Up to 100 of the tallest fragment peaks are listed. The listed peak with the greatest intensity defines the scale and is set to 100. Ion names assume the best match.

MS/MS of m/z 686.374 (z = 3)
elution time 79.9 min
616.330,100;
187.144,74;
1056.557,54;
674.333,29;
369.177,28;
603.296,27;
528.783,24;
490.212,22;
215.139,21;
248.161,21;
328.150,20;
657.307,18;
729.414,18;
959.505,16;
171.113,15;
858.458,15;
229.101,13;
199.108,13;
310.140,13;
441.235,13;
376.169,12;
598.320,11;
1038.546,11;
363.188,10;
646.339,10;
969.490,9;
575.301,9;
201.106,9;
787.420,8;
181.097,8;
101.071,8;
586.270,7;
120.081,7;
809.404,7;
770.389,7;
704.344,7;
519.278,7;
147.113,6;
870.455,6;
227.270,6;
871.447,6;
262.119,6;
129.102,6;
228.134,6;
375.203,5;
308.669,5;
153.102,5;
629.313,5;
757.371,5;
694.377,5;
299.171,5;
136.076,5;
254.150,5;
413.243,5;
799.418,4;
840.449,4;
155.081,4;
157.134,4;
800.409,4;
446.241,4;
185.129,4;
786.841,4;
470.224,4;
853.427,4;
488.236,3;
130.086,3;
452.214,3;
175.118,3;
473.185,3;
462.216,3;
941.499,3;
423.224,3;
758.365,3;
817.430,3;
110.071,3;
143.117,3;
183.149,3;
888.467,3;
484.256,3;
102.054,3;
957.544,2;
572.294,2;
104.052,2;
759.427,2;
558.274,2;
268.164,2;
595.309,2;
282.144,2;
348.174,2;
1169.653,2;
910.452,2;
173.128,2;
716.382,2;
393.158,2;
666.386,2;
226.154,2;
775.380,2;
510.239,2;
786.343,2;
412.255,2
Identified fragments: 147.113 = y1 +K, 248.161 = y2 +T, 363.188 = y3 +D, 519.278 = y5 +GV, 616.330 = y6 +P, 308.669 = y6²⁺, 729.414 = y7 +L, 858.458 = y8 +E, 959.505 = y9 +T, 1056.557 = y10 +P, 528.783 = y10²⁺, 215.139 = b2 +TL, 704.344 = b6, 817.430 = b7 +L, 888.467 = b8 +A, 129.102 = y1-H2O, 130.086 = y1-NH3, 598.320 = y6-H2O, 840.449 = y8-H2O, 941.499 = y9-H2O, 1038.546 = y10-H2O, 572.294 = b5-H2O, 799.418 = b7-H2O, 800.409 = b7-NH3, 870.455 = b8-H2O, 871.447 = b8-NH3, 187.144 = a2, 155.081 = internal PG, 157.134 = internal LA-CO, 171.113 = internal PT-CO, 181.097 = internal PT-H2O, 185.129 = internal LA, 199.108 = internal PT, 201.106 = internal PM-CO, 228.134 = internal NL, 229.101 = internal PM, 254.150 = internal PGV, 262.119 = internal FN, 268.164 = internal LPG, 299.171 = internal NLA, 310.140 = internal PTE-H2O, 328.150 = internal PTE, 369.177 = internal PGVD, 375.203 = internal FNL, 376.169 = internal PMF, 393.158 = internal MFN, 412.255 = internal NLAI, 441.235 = internal IPTE, 446.241 = internal FNLA, 470.224 = internal PGVDT, 490.212 = internal PMFN, 595.309 = internal PTELPG, 603.296 = internal PMFNL, 674.333 = internal PMFNLA, 102.054 = immonium E, 104.052 = immonium M, 120.081 = immonium F
Potential peptides:
  TLPMFNLAIPTELPGVDTK, 0.99
PTMs: none
Monoisotopic mass: 2056.0915 Da
Intensity explained: 80%
Neutral mass: 2056.100 Da
Cleavage: one end was not made by the enzyme
Order taken from the database: T1-L2, P3-N6, G15-V16

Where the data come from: Proteolysis was carried out with trypsin. Precursor fragmentation: HCD.